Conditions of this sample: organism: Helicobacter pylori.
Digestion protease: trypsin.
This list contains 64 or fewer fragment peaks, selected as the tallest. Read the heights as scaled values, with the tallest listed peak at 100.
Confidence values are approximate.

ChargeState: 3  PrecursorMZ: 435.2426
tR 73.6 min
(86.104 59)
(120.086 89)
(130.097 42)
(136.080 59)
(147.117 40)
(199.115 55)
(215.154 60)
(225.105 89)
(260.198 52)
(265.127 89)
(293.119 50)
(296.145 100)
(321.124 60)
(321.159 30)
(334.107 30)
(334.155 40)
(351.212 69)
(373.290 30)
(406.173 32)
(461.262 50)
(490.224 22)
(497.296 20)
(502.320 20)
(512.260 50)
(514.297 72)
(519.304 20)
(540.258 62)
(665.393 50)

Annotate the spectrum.
147.117 = y(1) | 260.198 = y(2) | 373.290 = y(3) | 502.320 = y(4) | 665.393 = y(5) | 225.105 = b(2) | 296.145 = b(3) | 540.258 = b(5) | 120.086 = imm(F) | 136.080 = imm(Y)

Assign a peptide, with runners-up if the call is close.
SHAPFVYEILK [99%]

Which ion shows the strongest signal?
m/z 296.145 represents b(3), namely the first 3 residues (SHA), charge 1+.